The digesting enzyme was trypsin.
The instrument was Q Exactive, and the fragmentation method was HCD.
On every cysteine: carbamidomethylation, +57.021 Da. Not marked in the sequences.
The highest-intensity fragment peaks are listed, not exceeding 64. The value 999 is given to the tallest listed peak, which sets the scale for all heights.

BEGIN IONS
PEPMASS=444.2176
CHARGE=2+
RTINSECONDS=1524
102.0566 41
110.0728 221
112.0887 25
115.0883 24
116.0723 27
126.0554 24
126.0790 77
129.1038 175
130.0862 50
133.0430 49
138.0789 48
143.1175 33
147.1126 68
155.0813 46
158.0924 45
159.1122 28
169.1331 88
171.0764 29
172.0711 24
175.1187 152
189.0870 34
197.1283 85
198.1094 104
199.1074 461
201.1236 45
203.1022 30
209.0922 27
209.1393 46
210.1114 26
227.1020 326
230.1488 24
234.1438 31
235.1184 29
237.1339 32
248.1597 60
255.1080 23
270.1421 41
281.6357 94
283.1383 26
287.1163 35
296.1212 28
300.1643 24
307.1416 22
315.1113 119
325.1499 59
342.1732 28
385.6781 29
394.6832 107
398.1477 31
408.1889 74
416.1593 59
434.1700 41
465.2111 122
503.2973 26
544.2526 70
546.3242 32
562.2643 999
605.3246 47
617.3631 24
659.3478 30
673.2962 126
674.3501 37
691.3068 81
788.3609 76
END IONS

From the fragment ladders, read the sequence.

Charge 2+ and m/z 444.2176 put the neutral mass of the precursor at 886.421 Da.

Reading the y ions from the C-terminus, with water plus a proton (19.018) as the start:
y1 147.1126: +128.0948 = K
y2 248.1597: +101.0471 = T
y3 408.1889: +160.0292 = C(+57.02)
y4 465.2111: +57.0222 = G
y5 562.2643: +97.0532 = P
y6 691.3068: +129.0425 = E
y7 788.3609: +97.0541 = P
Mass difference, last y ion to MH+: 99.07 = V

The spectrum matches VPEPGCTK, whose calculated mass is 886.422 Da.

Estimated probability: 99%
Identified fragments:
562.2643 y5+
199.1074 internal PE-CO
227.1020 internal PE
673.2962 y6-H2O+
465.2111 y4+
315.1113 internal PGC
394.6832 y7++
281.6357 y5++
169.1331 a2+
197.1283 b2+
691.3068 y6+
788.3609 y7+
408.1889 y3+
544.2526 y5-H2O+
147.1126 y1+
248.1597 y2+
416.1593 internal PGCT
130.0862 y1-NH3+
133.0430 imm C(cam)
155.0813 internal PG
385.6781 y7-H2O++
209.0922 internal PE-H2O
230.1488 y2-H2O+